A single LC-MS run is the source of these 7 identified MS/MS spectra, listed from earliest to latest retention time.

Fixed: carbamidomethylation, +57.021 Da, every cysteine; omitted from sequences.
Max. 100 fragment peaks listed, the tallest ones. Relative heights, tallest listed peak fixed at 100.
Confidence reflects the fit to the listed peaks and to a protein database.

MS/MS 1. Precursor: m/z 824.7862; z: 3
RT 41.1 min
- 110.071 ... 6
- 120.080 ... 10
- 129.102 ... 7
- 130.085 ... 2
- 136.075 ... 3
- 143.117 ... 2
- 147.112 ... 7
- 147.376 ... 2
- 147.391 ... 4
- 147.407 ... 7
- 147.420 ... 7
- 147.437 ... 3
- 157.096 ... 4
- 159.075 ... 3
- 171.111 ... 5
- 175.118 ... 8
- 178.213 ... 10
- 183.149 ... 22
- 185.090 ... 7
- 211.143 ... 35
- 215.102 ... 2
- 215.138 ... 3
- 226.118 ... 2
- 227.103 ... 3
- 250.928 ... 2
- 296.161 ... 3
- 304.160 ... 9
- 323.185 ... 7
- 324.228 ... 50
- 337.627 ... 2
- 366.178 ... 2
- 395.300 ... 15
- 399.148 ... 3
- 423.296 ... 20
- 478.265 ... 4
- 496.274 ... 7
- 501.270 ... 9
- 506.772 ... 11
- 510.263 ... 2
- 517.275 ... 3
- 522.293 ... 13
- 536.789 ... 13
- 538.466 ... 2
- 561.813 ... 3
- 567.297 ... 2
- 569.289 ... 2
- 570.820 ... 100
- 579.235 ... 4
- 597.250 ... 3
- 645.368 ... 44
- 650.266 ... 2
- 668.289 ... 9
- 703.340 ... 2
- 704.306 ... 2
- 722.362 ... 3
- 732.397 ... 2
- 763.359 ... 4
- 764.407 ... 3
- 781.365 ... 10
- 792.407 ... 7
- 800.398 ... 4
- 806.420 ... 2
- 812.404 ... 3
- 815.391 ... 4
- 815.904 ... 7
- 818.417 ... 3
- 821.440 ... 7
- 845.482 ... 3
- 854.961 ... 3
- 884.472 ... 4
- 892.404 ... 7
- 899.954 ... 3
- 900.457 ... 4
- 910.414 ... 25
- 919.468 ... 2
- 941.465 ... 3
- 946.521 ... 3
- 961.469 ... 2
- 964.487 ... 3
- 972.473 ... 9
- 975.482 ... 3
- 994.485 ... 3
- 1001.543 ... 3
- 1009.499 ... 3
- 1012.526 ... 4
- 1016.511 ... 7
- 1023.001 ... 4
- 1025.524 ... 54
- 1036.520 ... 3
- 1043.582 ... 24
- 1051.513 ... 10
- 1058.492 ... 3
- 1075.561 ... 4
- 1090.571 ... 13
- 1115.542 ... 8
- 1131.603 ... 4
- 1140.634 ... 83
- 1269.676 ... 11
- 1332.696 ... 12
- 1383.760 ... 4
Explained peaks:
129.102,y1-H2O
130.085,y1-NH3
147.112,y1
157.096,int. PS-CO
159.075,int. SA
183.149,a2
185.090,int. PS
211.143,b2
227.103,int. EP
296.161,int. PPT
323.185,y6²⁺
324.228,b3
395.300,a4
399.148,int. PDEG
423.296,b4
496.274,int. PPTSI
522.293,y10²⁺
561.813,y11-H2O²⁺
570.820,y11²⁺
597.250,int. PDEGPT
645.368,y6
764.407,b7
821.440,b8
845.482,y8
854.961,y17²⁺
946.521,y9
1016.511,y20-H2O²⁺
1025.524,y20²⁺
1043.582,y10
1090.571,b11
1131.603,y22²⁺
1140.634,y11
1269.676,y12
1332.696,b13
Call: PLLVPDEGPTALEPPTSIPSASRK (firm)
Bond coverage: 13 of 23 | Neutral mass: 2471.337 Da | Residues the ladder does not order: P1-L2, P5-E7, P9-A11, S17-I18, P19-R23

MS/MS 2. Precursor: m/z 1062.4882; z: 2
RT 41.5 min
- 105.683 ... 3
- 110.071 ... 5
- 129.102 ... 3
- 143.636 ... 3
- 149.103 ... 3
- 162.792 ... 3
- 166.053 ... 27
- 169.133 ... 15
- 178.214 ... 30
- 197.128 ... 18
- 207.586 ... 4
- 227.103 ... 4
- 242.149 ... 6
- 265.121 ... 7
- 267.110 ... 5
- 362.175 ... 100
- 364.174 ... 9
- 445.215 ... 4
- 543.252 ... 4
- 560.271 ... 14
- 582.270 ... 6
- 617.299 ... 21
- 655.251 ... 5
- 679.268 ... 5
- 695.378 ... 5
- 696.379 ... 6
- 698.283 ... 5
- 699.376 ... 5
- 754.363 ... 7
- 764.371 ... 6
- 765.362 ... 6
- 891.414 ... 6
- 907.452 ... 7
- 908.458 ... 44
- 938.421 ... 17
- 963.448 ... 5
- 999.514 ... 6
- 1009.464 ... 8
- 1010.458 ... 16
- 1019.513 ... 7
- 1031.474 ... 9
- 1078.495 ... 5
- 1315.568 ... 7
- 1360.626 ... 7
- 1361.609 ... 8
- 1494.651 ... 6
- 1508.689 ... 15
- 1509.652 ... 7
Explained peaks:
110.071,imm H
166.053,y1
169.133,int. PV-CO
197.128,int. PV
242.149,int. LQ
265.121,y2
267.110,b2
362.175,y3
445.215,y4-H2O
560.271,y5
582.270,b5
617.299,y6
679.268,b6-H2O
754.363,b13²⁺
764.371,y7
938.421,b8
1009.464,b9
1010.458,y9-H2O
1078.495,b10-H2O
1360.626,b12
1361.609,b12 13C
Call: HESLDDLQASTYFGPTPVM[Oxidation] (firm)
Bond coverage: 10 of 18 | Neutral mass: 2122.962 Da | Peptide ends: one end was not made by the enzyme | Residues the ladder does not order: H1-E2, S3-D5, D6-Q8, S10-Y12, P15-T16

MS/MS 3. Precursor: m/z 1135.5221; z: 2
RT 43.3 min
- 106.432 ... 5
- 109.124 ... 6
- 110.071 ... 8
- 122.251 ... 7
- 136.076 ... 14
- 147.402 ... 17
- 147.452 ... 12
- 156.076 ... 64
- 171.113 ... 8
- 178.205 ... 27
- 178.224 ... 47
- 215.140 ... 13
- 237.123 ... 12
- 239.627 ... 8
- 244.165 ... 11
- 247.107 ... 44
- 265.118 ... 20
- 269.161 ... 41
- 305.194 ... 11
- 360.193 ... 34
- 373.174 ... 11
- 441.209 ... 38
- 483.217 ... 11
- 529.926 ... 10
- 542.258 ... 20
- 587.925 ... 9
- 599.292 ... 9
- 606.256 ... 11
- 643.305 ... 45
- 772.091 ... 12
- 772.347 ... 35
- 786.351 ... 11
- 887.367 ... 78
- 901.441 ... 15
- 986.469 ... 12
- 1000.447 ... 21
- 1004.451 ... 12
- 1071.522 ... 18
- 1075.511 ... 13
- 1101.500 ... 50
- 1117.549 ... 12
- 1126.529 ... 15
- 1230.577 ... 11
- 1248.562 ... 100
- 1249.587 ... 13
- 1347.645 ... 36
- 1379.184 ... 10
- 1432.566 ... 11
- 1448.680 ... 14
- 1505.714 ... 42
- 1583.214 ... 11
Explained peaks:
110.071,imm H
136.076,imm Y
156.076,y1
215.140,int. TL
237.123,a2
247.107,b2-H2O
265.118,b2
269.161,y2
360.193,b3-H2O
373.174,int. LSGD
441.209,y4
542.258,y5
643.305,y6
772.347,y7
887.367,y8
1000.447,y9
1004.451,b11-H2O
1101.500,y10
1126.529,p-H2O²⁺
1230.577,y11-H2O
1248.562,y11
1347.645,y12
1448.680,y13
1505.714,y14
Call: YTLSGDGAGTVFTIDETTGDIH (firm)
Bond coverage: 14 of 21 | Neutral mass: 2269.030 Da | Peptide ends: one end was not made by the enzyme | Residues the ladder does not order: Y1-T2, L3-A8, G19-D20

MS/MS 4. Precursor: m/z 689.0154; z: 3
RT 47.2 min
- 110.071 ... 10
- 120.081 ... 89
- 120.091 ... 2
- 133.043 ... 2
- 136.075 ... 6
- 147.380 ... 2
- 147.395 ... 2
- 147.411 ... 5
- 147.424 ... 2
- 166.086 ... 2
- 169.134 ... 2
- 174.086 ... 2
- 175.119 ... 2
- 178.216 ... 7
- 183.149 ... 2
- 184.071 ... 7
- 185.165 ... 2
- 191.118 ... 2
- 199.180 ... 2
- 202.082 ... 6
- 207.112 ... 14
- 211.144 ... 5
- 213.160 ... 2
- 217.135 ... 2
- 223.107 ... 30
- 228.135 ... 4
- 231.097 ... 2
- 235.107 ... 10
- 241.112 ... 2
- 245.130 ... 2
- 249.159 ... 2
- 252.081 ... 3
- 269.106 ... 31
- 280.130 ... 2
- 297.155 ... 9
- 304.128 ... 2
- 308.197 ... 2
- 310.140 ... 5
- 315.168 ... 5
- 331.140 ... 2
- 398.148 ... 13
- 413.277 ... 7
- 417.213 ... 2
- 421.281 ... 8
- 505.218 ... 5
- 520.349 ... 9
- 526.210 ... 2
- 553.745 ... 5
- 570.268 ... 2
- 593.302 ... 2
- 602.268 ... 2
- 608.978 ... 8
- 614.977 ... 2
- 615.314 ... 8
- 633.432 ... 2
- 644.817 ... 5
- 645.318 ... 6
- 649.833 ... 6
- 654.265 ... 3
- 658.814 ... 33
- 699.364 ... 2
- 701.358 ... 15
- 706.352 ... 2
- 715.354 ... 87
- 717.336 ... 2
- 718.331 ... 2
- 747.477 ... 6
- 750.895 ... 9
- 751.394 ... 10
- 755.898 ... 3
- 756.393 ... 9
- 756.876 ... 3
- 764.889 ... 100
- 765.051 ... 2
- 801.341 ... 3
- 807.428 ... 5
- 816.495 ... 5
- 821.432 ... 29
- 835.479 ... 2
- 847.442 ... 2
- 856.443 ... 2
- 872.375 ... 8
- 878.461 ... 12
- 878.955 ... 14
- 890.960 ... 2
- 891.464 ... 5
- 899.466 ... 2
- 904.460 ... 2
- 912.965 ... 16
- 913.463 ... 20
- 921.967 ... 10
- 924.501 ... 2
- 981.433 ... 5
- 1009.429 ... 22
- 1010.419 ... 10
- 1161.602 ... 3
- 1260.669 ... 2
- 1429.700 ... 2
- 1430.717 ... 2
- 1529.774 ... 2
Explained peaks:
110.071,imm H
120.081,imm F
174.086,int. NS-CO
183.149,int. PL-CO
184.071,int. NS-H2O
185.165,int. LV-CO
202.082,int. NS
207.112,int. SF-CO
211.144,int. PL
213.160,int. LV
223.107,y2
228.135,int. LN
235.107,int. SF
241.112,a2
269.106,b2
297.155,int. LNS-H2O
308.197,int. PPL
310.140,y3
315.168,int. LNS
398.148,b3
421.281,int. PPLL
505.218,b8²⁺
520.349,int. PPLLV
526.210,b4
553.745,b9²⁺
602.268,b10²⁺
633.432,int. PPLLVL
654.265,b5
658.814,b11²⁺
706.352,b12-H2O²⁺
715.354,b12²⁺
764.889,b13²⁺
801.341,b6
821.432,b14²⁺
872.375,b7
878.461,b15²⁺
878.955,b15²⁺ 13C
912.965,b16-H2O²⁺
913.463,b16-NH3²⁺
921.967,b16²⁺
981.433,a8
1009.429,b8
1010.419,b8 13C
1429.700,b12
1430.717,b12 13C
Call: MHEQQFAHPPLLVLNSFG (firm)
Bond coverage: 15 of 17 | Neutral mass: 2064.024 Da | Peptide ends: one end was not made by the enzyme | Residues the ladder does not order: M1-H2, F17-G18

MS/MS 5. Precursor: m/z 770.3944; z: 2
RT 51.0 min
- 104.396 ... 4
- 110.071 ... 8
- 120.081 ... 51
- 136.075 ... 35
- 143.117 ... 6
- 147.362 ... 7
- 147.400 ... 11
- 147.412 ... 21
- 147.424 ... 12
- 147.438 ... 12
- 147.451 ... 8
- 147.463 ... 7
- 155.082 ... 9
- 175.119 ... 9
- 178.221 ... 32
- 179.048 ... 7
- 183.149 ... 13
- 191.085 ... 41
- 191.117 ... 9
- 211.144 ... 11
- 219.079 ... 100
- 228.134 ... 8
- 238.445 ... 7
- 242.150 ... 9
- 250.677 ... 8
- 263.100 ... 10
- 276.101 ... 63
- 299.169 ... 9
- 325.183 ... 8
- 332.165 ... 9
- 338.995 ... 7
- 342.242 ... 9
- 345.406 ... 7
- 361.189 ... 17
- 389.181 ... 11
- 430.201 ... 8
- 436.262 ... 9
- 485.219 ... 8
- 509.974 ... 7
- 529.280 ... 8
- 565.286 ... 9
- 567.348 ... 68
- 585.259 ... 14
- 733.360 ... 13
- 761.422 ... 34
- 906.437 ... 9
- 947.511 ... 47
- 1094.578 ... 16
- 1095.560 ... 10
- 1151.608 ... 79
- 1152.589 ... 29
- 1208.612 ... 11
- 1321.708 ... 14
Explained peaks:
110.071,imm H
120.081,imm F
155.082,b2-CH4SO
183.149,int. PL-CO
191.085,a2
211.144,int. PL
219.079,b2
228.134,int. GLG
242.150,int. AGL
276.101,b3
299.169,int. AGLG
325.183,b4-CH4SO
342.242,y3
361.189,a4
389.181,b4
529.280,b6-CH4SO
567.348,y6
761.422,y8
947.511,y9
1094.578,y10
1151.608,y11
1321.708,y13
Call: M[Oxidation]AGLGFWGHPAGPLL (firm)
Bond coverage: 8 of 14 | Neutral mass: 1538.774 Da | Peptide ends: one end was not made by the enzyme | Residues the ladder does not order: M1-A2, G8-H9, P10-G12, P13-L15

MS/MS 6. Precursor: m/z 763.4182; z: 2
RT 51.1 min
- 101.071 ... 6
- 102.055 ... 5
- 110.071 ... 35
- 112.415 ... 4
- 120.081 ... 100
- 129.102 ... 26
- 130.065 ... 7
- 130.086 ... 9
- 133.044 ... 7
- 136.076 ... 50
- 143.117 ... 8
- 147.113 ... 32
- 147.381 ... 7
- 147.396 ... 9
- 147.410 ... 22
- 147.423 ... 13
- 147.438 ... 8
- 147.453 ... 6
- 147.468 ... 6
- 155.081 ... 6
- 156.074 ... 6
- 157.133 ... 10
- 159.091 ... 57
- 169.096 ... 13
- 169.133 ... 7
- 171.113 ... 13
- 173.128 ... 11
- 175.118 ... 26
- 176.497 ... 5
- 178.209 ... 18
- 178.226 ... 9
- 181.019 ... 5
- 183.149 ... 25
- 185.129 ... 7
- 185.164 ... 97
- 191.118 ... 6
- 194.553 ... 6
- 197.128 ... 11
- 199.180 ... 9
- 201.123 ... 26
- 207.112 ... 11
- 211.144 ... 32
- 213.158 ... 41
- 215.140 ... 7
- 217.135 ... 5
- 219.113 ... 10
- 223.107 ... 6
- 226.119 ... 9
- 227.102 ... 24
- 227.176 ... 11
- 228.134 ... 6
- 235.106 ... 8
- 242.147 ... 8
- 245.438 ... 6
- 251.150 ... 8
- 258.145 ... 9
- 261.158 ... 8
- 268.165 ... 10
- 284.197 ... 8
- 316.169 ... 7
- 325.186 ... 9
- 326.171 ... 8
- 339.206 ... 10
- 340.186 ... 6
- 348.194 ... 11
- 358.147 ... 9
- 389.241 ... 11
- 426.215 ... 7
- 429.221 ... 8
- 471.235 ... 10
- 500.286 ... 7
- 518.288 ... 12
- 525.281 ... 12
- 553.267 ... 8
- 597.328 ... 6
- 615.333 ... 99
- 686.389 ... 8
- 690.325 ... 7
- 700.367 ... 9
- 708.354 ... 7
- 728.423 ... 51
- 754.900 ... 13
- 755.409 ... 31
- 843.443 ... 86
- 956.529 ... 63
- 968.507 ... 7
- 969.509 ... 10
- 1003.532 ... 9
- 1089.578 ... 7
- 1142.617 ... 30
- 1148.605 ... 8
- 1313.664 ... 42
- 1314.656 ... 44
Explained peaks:
102.055,imm E
129.102,y1-H2O
130.086,y1-NH3
147.113,y1
159.091,imm W
183.149,int. LP-CO
185.164,a2
211.144,int. LP
213.158,b2
227.102,int. PE
258.145,y2-H2O
326.171,int. DLP
340.186,int. LPE
358.147,int. GNW
389.241,y3
471.235,int. GNWL
500.286,y4-H2O
518.288,y4
553.267,b5-NH3
597.328,y5-H2O
615.333,y5
728.423,y6
754.900,p-NH3²⁺
843.443,y7
956.529,y8
1142.617,y9
1313.664,y11
1314.656,y11 13C
Call: LVGNWLDLPELEK (firm)
Bond coverage: 9 of 12 | Neutral mass: 1524.822 Da | Peptide ends: one end was not made by the enzyme | Residues the ladder does not order: L1-V2, G3-N4, L11-E12

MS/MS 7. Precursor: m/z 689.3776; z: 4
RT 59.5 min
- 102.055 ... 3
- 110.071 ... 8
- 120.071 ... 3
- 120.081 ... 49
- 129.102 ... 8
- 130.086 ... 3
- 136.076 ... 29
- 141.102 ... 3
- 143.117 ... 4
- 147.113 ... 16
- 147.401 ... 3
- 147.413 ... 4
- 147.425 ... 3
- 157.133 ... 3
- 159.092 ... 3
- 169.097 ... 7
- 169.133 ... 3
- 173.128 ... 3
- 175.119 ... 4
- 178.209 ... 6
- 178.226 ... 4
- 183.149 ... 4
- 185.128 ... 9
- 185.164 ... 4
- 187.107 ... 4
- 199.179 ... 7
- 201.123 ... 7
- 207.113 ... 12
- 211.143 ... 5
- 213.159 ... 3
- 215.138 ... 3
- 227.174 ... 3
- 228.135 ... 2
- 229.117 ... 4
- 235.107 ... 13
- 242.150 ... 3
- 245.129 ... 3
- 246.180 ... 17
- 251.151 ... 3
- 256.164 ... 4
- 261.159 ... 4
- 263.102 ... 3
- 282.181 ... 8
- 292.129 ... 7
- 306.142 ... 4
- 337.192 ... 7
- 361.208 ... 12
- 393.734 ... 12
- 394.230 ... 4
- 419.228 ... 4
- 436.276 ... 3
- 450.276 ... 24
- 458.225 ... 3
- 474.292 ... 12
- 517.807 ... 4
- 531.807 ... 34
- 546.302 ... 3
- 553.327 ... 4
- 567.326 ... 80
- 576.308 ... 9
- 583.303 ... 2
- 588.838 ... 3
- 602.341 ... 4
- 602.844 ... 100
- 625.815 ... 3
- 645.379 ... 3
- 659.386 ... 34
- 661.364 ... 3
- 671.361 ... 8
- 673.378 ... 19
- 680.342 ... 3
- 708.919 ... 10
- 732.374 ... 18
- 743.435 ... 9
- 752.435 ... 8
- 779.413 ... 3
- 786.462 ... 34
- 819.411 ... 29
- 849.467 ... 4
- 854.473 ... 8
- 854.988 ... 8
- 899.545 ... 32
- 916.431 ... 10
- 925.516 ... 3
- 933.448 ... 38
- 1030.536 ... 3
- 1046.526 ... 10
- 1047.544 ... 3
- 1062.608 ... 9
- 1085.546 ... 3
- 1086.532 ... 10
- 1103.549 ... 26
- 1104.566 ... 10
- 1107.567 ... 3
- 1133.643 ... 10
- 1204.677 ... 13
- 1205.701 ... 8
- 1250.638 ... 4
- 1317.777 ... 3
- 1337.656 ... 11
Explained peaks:
102.055,imm E
110.071,imm H
120.081,imm F
129.102,y1-H2O
130.086,y1-NH3
136.076,imm Y
147.113,y1
157.133,int. LA-CO
169.097,int. VS-H2O
185.128,int. LA
185.164,int. LV-CO
187.107,int. VS
199.179,int. LI-CO
201.123,int. LD-CO
207.113,int. YA-CO
213.159,int. LV
215.138,b2
227.174,int. LI
228.135,int. LN
229.117,int. LD
235.107,int. YA
245.129,b4²⁺
246.180,y2
251.151,int. LH
256.164,int. AAL
292.129,int. SFG
306.142,int. YAA
337.192,b6²⁺
361.208,y3
393.734,b7²⁺
394.230,b7²⁺ 13C
419.228,int. IYAA
450.276,b8²⁺
458.225,y8-H2O²⁺
474.292,y4
531.807,b9²⁺
567.326,b10²⁺
602.341,b5
602.844,b11²⁺
625.815,y11²⁺
645.379,a6
659.386,b12²⁺
673.378,b6
708.919,b13²⁺
732.374,y6
743.435,b14-H2O²⁺
752.435,b14²⁺
786.462,b7
819.411,y7
854.473,b16²⁺
854.988,b16²⁺ 13C
899.545,b8
916.431,y8-NH3
933.448,y8
1046.526,y9
1047.544,y9 13C
1062.608,b9
1085.546,y10-H2O
1086.532,y10-NH3
1103.549,y10
1104.566,y10 13C
1133.643,b10
1204.677,b11
1205.701,b11 13C
1317.777,b12
1337.656,y12
Call: TLHHLALIYAALVSFGLNSEELDVK selected as M+1 (firm)
Bond coverage: 21 of 24 | Neutral mass: 2753.481 Da (M+1 peak) | Residues the ladder does not order: T1-L2

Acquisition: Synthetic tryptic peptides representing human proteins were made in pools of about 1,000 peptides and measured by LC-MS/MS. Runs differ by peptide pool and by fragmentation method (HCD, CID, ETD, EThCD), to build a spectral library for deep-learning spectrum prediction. Conditions of this sample: run type: standard; material: synthetic tryptic peptide pool. MS instrument: Orbitrap Fusion ETD | fragmentation: HCD. Material: synthetic peptides.